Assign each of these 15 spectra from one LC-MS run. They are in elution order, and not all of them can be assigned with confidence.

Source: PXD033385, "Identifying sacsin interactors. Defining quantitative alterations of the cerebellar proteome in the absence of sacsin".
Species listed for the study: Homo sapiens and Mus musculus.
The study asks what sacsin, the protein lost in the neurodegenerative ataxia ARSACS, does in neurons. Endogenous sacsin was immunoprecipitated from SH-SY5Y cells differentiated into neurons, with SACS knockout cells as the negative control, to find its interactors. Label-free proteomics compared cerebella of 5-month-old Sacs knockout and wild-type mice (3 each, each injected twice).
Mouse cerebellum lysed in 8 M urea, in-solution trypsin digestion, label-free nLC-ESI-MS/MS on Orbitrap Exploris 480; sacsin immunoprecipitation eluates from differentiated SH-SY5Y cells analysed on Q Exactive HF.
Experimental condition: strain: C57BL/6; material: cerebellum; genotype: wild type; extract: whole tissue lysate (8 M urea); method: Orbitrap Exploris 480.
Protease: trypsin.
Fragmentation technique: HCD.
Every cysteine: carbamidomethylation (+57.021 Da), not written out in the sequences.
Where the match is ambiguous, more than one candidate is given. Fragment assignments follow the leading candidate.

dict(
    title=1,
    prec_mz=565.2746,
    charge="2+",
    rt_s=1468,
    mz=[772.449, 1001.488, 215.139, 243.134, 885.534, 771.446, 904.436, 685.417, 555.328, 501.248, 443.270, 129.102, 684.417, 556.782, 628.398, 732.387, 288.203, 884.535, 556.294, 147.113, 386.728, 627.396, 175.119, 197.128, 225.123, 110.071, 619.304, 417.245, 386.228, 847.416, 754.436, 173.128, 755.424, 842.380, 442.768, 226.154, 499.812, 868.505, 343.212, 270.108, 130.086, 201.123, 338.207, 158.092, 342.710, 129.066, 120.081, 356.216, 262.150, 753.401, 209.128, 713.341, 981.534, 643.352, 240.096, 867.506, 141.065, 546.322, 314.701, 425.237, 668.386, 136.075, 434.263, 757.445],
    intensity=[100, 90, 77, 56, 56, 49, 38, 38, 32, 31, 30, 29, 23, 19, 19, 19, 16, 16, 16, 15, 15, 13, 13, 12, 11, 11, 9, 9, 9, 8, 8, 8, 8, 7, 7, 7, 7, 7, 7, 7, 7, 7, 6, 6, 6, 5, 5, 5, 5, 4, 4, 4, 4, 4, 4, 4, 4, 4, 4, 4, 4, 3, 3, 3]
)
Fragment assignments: no ion series assigned
Plausible peptides: no peptide assigned
Measured neutral mass: 1128.535 Da
Several fragments fit a peptide of similar m/z: KPGDLSDELR (2+, m/z 565.30): y(1) 175.119, b(2) 226.154, y(2) 288.203, y(3) 417.245, y(5) 619.304, b(7) 713.341, y(6) 732.387, y(7) 847.416, y(8) 904.436, y(9) 1001.488

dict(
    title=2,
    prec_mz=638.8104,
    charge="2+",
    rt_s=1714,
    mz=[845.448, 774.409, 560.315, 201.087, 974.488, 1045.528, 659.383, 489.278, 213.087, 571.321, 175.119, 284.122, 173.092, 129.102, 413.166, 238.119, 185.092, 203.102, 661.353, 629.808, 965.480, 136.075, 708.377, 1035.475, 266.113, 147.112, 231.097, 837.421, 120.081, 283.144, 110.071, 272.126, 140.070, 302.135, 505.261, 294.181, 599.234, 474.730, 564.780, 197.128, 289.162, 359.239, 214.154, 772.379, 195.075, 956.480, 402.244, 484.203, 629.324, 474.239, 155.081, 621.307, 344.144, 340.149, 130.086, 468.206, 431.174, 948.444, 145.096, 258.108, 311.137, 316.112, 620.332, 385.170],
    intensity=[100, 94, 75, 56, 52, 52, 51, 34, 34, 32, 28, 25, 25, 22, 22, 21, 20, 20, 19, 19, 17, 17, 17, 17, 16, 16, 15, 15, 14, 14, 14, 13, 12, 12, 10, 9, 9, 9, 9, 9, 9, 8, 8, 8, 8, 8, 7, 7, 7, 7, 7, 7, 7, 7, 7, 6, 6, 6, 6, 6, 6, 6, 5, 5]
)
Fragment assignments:
ion	m/z
y(1)	175.119
y(2)	289.162
y(3)	402.244
y(4)	489.278
y(5)	560.315
y(6)	659.383
y(7)	774.409
y(8)	845.448
y(9)	974.488
y(10)	1045.528
b(2)	231.097
b(3)	302.135
b(4)	431.174
y(9)-18	956.480
y(11)-18^2	564.780
b(2)-18	213.087
b(3)-18	284.122
b(4)-18	413.166
b(5)-18	484.203
b(6)-18	599.234
a(2)	203.102
int(TA-28)	145.096
int(TA-18)	155.081
int(TA)	173.092
int(AE)	201.087
int(AEA)	272.126
int(EAD)	316.112
Plausible peptides:
#1 ETAEADVASLNR at M+1 [90%]
Monoisotopic mass: 1274.6103 Da
Measured neutral mass: 1275.606 Da (M+1 peak)
Order taken from the database: E1-T2

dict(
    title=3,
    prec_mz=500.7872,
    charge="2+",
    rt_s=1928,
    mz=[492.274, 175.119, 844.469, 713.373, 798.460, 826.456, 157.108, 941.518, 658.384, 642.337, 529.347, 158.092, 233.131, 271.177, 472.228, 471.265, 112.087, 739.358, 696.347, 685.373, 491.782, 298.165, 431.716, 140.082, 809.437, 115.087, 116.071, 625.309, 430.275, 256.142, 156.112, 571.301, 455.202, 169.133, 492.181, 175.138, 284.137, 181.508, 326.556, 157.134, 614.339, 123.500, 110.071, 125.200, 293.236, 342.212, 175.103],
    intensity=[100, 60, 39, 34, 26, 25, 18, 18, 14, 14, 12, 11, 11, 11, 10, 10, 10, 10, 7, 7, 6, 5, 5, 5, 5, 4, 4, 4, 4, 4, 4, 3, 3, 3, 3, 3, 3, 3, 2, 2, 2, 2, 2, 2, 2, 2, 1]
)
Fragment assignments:
ion	m/z
y(1)	175.119
y(4)	430.275
y(5)	529.347
y(6)	658.384
y(7)	844.469
b(3)	472.228
b(4)	571.301
b(5)	642.337
b(6)	713.373
b(7)	826.456
y(1)-18	157.108
y(1)-17	158.092
y(2)-17	271.177
y(3)-17	342.212
b(3)-17	455.202
b(5)-17	625.309
b(6)-17	696.347
b(7)-17	809.437
a(5)	614.339
a(6)	685.373
a(7)	798.460
prec-18^2	491.782
prec-17^2	492.274
Imm-R-17	112.087
Plausible peptides:
#1 RWEVAALR [99%]
Monoisotopic mass: 999.5614 Da
Measured neutral mass: 999.560 Da
Order taken from the database: none

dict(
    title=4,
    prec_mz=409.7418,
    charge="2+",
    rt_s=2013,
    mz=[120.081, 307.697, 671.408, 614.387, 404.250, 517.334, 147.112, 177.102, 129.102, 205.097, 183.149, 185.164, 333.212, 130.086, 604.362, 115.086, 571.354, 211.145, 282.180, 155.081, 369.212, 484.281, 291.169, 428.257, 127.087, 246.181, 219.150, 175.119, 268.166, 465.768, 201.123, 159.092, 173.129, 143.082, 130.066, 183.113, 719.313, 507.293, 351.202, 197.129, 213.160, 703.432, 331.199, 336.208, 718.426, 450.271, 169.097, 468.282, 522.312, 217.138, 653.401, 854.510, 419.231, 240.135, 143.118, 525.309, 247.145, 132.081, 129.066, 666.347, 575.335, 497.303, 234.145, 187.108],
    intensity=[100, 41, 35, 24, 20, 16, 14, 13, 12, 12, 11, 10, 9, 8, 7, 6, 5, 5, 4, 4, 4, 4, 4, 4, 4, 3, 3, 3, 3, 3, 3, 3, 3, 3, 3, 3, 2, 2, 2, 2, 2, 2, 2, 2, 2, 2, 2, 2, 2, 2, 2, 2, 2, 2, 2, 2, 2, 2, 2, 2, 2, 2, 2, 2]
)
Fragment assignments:
ion	m/z
y(1)	147.112
y(2)	246.181
y(3)	333.212
y(4)	404.250
y(5)	517.334
y(6)	614.387
y(6)^2	307.697
y(7)	671.408
y(7)^2	336.208
b(2)	205.097
y(1)-18	129.102
y(1)-17	130.086
y(7)-18	653.401
a(2)	177.102
int(GP-28)	127.087
int(GP)	155.081
int(SV-18)	169.097
int(PL-28)	183.149
int(SV)	187.108
int(PL)	211.145
int(GPL)	268.166
int(PLA)	282.180
int(PLAS)	369.212
int(PLASV)	468.282
Imm-F	120.081
Plausible peptides:
#1 FGPLASVK [95%]
Monoisotopic mass: 817.4698 Da
Measured neutral mass: 817.469 Da
Order taken from the database: none

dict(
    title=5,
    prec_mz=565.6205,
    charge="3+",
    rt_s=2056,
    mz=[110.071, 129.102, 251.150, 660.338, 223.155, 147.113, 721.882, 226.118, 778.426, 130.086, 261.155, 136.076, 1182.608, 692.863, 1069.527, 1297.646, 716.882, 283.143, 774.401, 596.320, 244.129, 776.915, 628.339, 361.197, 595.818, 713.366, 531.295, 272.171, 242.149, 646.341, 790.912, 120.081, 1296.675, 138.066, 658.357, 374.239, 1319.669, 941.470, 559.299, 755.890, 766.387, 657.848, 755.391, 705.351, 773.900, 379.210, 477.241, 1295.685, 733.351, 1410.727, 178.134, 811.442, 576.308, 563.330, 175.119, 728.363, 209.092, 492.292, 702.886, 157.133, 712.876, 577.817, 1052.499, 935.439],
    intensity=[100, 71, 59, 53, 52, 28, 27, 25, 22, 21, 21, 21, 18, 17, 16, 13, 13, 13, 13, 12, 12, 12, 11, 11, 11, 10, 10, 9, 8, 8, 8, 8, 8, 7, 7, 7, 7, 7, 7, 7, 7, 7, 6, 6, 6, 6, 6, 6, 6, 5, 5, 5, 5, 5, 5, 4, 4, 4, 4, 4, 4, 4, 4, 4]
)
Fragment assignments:
ion	m/z
y(1)	175.119
y(2)	272.171
y(6)	628.339
y(11)^2	577.817
y(13)^2	692.863
y(14)^2	766.387
a(2)	283.143
Imm-F	120.081
Imm-Y	136.076
Plausible peptides:
#1 YFETSVSRPGLGEPR [90%]
Monoisotopic mass: 1693.8424 Da
Measured neutral mass: 1693.840 Da
Order taken from the database: E3-T4, S5-P9, G10-E13

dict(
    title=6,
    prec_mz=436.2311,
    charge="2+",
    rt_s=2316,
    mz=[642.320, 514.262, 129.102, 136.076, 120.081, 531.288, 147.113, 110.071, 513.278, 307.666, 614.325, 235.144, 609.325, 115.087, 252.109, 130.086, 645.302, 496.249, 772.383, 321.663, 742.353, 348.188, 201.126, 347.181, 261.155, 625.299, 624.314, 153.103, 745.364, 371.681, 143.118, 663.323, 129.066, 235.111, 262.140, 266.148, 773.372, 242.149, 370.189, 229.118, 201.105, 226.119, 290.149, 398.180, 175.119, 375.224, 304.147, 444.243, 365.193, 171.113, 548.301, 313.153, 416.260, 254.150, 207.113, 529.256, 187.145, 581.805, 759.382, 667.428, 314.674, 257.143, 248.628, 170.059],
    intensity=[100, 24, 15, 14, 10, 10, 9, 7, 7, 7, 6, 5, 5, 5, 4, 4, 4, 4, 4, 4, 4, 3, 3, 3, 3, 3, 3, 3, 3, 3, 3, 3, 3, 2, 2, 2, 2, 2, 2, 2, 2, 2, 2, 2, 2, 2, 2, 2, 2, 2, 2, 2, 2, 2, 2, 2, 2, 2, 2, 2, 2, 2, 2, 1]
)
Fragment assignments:
ion	m/z
y(1)	147.113
y(2)	262.140
y(3)	375.224
y(5)	609.325
y(6)	772.383
y(1)-18	129.102
y(1)-17	130.086
a(2)	235.144
Imm-F	120.081
Imm-Y	136.076
Plausible peptides:
#1 VYSFLDK [75%]
#2 something else [25%]
Measured neutral mass: 870.448 Da

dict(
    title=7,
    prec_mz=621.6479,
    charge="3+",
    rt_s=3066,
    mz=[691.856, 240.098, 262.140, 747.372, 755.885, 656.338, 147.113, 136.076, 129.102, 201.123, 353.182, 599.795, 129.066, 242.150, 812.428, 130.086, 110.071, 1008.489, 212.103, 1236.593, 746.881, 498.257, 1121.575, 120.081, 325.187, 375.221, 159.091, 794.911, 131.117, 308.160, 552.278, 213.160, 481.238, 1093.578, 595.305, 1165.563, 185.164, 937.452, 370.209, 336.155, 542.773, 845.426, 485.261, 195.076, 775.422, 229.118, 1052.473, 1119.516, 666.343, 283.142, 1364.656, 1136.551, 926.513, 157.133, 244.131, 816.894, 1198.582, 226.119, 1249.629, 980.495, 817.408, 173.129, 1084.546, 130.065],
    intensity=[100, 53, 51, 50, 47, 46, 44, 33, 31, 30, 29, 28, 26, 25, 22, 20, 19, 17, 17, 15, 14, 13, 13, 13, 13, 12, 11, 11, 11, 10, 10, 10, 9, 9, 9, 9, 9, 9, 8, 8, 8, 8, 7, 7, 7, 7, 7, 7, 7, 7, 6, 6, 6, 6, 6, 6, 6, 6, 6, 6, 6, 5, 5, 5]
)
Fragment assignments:
ion	m/z
y(1)	147.113
y(3)	375.221
y(10)	1084.546
y(10)^2	542.773
y(11)	1198.582
y(11)^2	599.795
y(12)^2	656.338
y(13)^2	691.856
b(5)	481.238
b(6)	552.278
y(1)-18	129.102
y(1)-17	130.086
y(9)-18^2	498.257
b(13)-18	1236.593
int(SPPA)	353.182
int(AINA)	370.209
Imm-F	120.081
Imm-Y	136.076
Plausible peptides:
#1 AQSPPAINASYGPFSVEK [90%]
Monoisotopic mass: 1861.9210 Da
Measured neutral mass: 1861.922 Da
Order taken from the database: A1-P5, A9-S15, V16-E17

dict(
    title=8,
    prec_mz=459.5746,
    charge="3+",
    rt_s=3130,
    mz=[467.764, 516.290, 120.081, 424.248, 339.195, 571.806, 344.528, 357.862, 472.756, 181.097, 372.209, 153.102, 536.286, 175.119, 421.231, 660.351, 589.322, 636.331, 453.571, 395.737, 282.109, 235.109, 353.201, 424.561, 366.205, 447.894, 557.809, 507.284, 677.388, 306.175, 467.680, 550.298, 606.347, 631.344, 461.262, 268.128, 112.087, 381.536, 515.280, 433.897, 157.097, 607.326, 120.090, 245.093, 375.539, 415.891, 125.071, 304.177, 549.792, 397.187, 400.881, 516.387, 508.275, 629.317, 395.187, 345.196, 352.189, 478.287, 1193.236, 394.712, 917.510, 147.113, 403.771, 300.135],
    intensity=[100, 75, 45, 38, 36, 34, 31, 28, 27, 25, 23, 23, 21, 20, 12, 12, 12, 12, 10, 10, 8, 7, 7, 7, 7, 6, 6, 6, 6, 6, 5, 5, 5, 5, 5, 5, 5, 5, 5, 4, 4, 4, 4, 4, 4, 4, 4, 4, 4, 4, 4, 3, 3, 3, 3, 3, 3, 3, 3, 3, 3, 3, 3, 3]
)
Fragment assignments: no ion series assigned
Plausible peptides: no reliable match
Measured neutral mass: 1375.702 Da

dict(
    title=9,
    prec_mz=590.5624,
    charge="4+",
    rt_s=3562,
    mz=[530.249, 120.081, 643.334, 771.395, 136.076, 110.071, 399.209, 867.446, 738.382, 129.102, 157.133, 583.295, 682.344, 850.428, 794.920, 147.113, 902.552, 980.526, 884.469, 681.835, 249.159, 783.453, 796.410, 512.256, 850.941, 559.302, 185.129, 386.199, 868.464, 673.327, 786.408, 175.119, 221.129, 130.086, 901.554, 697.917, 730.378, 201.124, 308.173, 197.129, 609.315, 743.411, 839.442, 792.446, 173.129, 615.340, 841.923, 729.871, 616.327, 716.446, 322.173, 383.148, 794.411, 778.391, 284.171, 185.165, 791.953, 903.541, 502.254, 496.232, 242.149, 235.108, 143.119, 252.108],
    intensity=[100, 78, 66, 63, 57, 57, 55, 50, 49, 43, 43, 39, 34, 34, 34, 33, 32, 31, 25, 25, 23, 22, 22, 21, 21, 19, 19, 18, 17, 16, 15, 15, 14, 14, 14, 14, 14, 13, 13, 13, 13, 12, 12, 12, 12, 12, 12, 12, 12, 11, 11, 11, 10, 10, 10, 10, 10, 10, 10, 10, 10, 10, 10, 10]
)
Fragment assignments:
ion	m/z
y(1)	147.113
y(2)	284.171
y(4)	512.256
y(5)	583.295
y(7)	796.410
y(8)	867.446
y(9)	980.526
y(10)^2	559.302
y(11)^2	616.327
y(12)^2	681.835
y(13)^2	738.382
y(14)^2	794.920
b(3)	399.209
b(4)	530.249
b(5)	643.334
b(5)^2	322.173
b(6)	771.395
b(6)^2	386.199
b(7)	884.469
b(14)^2	839.442
y(1)-18	129.102
y(1)-17	130.086
y(8)-17	850.428
y(12)-17^2	673.327
y(13)-17^2	729.871
y(14)-17^2	786.408
a(4)	502.254
a(5)	615.340
int(LA-28)	157.133
int(LA)	185.129
int(LQ)	242.149
int(NH)	252.108
int(MNH)	383.148
int(LMNH)	496.232
Imm-H	110.071
y(13)-17^2 M+1	730.378
Plausible peptides:
#1 NRQMLQLLMNHLANVANNHK [99%]
Monoisotopic mass: 2358.2161 Da
Measured neutral mass: 2358.220 Da
Order taken from the database: N1-Q3

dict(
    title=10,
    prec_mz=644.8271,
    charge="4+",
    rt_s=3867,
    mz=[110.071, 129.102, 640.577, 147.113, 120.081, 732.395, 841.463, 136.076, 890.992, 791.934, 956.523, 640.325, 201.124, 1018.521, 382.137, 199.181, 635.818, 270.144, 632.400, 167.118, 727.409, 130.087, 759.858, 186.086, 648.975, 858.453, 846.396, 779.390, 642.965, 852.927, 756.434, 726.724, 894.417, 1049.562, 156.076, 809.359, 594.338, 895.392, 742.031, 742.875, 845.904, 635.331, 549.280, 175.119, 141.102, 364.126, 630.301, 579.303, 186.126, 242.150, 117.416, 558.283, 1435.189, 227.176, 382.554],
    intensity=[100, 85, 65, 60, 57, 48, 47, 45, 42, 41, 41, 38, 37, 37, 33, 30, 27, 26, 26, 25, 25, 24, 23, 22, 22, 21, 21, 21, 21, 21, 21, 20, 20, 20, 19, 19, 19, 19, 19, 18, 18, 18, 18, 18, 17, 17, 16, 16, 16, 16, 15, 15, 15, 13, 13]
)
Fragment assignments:
ion	m/z
y(1)	147.113
y(6)	632.400
y(13)^2	727.409
y(14)^2	791.934
y(15)^2	841.463
y(16)^3	594.338
y(17)^2	956.523
y(18)^2	1049.562
y(19)^3	732.395
b(3)	382.137
b(16)^3	648.975
y(1)-18	129.102
y(1)-17	130.087
y(4)-17^2	201.124
b(3)-18	364.126
prec-18^4	640.325
prec-17^4	640.577
Imm-H	110.071
Plausible peptides:
#1 EDHPWMVVEGIRQTEHTLTGLK [90%]
Monoisotopic mass: 2575.2853 Da
Measured neutral mass: 2575.279 Da
Order taken from the database: E1-H3, G10-H16, T17-L21

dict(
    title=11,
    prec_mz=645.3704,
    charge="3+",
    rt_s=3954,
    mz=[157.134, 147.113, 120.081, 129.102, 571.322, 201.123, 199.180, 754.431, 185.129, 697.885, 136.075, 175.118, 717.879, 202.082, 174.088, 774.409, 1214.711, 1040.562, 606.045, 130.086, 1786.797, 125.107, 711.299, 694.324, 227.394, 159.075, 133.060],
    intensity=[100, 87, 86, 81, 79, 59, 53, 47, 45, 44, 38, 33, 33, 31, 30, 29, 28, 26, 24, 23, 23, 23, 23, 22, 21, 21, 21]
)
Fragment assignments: no ion series assigned
Plausible peptides: no peptide assigned
Measured neutral mass: 1933.089 Da

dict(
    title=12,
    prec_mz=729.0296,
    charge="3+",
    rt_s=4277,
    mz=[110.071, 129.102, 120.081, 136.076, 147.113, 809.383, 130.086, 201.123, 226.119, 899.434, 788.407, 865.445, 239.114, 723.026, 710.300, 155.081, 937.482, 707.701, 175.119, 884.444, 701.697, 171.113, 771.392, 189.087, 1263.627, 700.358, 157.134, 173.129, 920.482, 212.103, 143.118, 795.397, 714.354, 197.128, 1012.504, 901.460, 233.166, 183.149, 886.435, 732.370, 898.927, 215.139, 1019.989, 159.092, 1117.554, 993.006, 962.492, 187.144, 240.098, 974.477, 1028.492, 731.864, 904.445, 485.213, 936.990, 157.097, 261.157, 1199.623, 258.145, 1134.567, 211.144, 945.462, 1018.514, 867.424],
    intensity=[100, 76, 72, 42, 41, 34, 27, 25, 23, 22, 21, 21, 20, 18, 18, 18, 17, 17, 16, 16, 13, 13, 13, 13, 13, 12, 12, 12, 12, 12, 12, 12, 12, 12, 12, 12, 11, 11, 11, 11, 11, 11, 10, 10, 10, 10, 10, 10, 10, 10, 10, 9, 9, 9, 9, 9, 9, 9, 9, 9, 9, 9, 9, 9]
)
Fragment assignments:
ion	m/z
y(1)	147.113
y(7)	920.482
y(9)	1134.567
y(10)	1263.627
b(2)	239.114
b(6)	710.300
b(7)	809.383
b(15)^2	898.927
b(17)^2	1019.989
y(1)-18	129.102
y(1)-17	130.086
y(2)-18	258.145
y(9)-17	1117.554
y(10)-64	1199.623
y(15)-17^2	901.460
b(8)-18	904.445
prec-64^3	707.701
prec-18^3	723.026
Imm-H	110.071
b(15)^2 M+1	899.434
Plausible peptides:
#1 HTQDIDVIEDVM[Oxidation]LRDLEK [90%]
Monoisotopic mass: 2184.0732 Da
Measured neutral mass: 2184.067 Da
Order taken from the database: H1-T2, Q3-D6, D10-V11, M12-D15, L16-E17

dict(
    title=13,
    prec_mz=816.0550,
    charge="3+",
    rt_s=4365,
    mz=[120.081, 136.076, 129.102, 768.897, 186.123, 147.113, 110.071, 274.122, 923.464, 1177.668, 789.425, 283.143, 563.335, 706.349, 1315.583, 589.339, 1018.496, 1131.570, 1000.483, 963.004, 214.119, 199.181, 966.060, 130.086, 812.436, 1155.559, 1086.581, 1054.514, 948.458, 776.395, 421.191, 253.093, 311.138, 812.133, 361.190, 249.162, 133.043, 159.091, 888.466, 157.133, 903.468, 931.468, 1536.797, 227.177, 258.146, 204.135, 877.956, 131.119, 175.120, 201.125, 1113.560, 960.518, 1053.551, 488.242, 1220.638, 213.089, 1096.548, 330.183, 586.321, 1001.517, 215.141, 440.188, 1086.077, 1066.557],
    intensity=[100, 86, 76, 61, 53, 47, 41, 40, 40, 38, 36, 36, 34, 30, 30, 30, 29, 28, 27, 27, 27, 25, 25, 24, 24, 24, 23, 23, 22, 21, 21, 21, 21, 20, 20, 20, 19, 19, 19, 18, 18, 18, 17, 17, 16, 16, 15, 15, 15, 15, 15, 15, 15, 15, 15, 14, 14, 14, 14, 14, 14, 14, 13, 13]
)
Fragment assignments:
ion	m/z
y(1)	147.113
y(7)	776.395
y(8)	923.464
y(9)	1054.514
y(10)	1155.559
y(11)	1315.583
b(6)	706.349
b(8)	931.468
b(9)	1018.496
b(10)	1131.570
y(1)-18	129.102
y(1)-17	130.086
y(2)-17	201.125
b(9)-18	1000.483
b(10)-18	1113.560
a(8)	903.468
int(VMV)	330.183
Imm-F	120.081
Imm-C(cam)	133.043
Plausible peptides:
#1 STDFRVPQSICTMFNVMVDAK [90%]
Monoisotopic mass: 2445.1491 Da
Measured neutral mass: 2445.143 Da
Order taken from the database: S1-V6, P7-Q8, N15-A20

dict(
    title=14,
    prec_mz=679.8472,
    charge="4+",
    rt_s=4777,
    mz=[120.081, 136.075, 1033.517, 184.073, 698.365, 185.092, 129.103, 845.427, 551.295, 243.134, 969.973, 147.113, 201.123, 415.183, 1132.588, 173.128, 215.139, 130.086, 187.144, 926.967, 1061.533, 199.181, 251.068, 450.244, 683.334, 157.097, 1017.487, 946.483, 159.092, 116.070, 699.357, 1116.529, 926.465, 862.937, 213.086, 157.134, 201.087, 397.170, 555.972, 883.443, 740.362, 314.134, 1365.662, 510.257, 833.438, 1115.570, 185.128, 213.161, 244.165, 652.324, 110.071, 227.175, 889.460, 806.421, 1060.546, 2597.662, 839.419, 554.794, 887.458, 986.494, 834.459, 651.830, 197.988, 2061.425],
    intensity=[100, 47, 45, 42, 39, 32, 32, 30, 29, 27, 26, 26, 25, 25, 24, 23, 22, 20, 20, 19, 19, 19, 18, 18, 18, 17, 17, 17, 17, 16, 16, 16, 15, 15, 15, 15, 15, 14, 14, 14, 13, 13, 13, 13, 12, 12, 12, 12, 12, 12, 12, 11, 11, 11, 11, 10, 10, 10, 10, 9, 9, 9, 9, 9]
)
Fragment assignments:
ion	m/z
y(4)	450.244
y(5)	551.295
y(6)	698.365
y(7)	845.427
y(8)	946.483
y(9)	1033.517
y(10)	1132.588
b(2)	185.092
b(3)	314.134
b(4)	415.183
y(10)-17	1115.570
b(4)-18	397.170
b(5)-18	510.257
a(2)	157.097
Imm-F	120.081
Plausible peptides:
#1 [Acetyl]-AAETLTELEAAIETVVSTFFTFAGR [90%]
Monoisotopic mass: 2715.3643 Da
Measured neutral mass: 2715.360 Da
Order taken from the database: A1-A2, L5-V15, F22-R25

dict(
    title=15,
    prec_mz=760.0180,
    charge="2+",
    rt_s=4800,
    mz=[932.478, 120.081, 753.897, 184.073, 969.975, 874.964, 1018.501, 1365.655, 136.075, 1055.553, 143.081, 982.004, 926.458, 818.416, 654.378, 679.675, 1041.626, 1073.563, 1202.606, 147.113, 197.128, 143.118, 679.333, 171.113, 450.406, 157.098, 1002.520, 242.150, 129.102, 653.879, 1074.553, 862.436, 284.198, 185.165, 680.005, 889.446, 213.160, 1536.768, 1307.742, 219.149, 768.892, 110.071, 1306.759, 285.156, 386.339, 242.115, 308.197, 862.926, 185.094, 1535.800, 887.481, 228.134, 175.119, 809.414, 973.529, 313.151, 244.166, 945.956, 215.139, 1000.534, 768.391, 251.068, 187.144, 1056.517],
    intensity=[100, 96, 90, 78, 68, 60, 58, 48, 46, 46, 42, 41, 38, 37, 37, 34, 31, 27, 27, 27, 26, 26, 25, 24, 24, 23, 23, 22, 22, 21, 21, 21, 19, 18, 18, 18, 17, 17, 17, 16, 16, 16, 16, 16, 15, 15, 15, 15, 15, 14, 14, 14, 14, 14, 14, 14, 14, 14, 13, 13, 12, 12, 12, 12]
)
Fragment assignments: no ion series assigned
Plausible peptides: no peptide assigned
Measured neutral mass: 1518.021 Da